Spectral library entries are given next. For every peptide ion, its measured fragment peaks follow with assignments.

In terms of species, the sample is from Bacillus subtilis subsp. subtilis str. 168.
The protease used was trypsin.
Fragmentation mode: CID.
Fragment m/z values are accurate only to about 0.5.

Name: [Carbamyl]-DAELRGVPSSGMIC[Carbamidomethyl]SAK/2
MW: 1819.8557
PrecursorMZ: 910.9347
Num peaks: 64
465.3 7 y4
573.4 2
578.4 3 y5
611.5 3 b5-NH3
626.5 3
628.5 2 b5
668.4 2 b6-NH3
732.2 34 y14 2+
733.2 6
739.5 4
741.5 3
756.4 4 a7
766.5 4
767.4 15 b7-NH3
768.5 4 b7-NH3 iso1
784.5 24 b7
785.5 7 b7 iso1
832.2 100 y16 2+
833.1 7
848.3 3
850.4 2
853.6 3
856.8 5
857.6 3
865.7 4
868.5 4
876.3 2
880.6 6
881.5 2 b8
883.6 2
884.8 3
889.7 99
890.6 9
893.4 13
894.2 11
897.5 2
902.7 64
940.7 2
968.6 2 b9
1019.7 3
1037.6 39 y10
1038.6 18
1039.6 2
1112.6 2 b11
1193.7 4 y12
1194.7 4 y12 iso1
1226.8 3 b12-NH3
1227.7 2 b12-NH3 iso1
1243.6 6 b12
1244.8 2 b12 iso1
1339.8 5 b13-NH3
1340.8 3 b13-NH3 iso1
1356.8 7 b13
1357.7 5 b13 iso1
1499.8 2 b14-NH3
1501.0 3
1516.9 3 b14
1517.9 4 b14 iso1
1586.8 2 b15-NH3
1657.8 4 b16-NH3
1658.8 2 b16-NH3 iso1
1674.8 4 b16
1675.9 5
1692.8 2
Confidence: 85%

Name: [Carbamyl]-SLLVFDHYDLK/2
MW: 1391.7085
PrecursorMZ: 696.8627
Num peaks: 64
226.1 15 b2-H2O
244.2 10 b2
245.2 5
260.2 23 y2
329.2 4
357.2 31 b3
375.3 6 y3
379.3 6
441.2 4
456.3 15 b4
518.8 8 y8 2+
538.4 8 y4
575.3 14 y9 2+
576.0 4
608.3 4
614.8 6
631.8 12 y10 2+
643.5 4
644.4 4
666.4 4
668.4 5
670.6 5
675.5 100 y5
676.5 5 y5 iso1
678.6 11
679.5 12
682.4 4
684.4 4
687.7 22
688.4 14
723.5 5
776.6 5
777.5 5
790.4 24 y6
791.5 8 y6 iso1
810.7 4
855.6 8 b7
870.6 12
890.3 5
912.7 4
913.8 5
919.5 9 y7-H2O
920.6 5
925.6 11
936.8 4
937.5 91 y7
938.6 19 y7 iso1
985.5 31
986.6 14
1018.6 12 b8
1019.7 4 b8 iso1
1036.6 57 y8
1037.6 13 y8 iso1
1038.7 4
1090.6 12
1116.7 8
1133.6 77 b9
1134.7 15 b9 iso1
1141.7 15
1142.7 7
1149.8 12 y9
1203.7 4
1229.7 4 b10-NH3
1246.8 14 b10
Confidence: 85%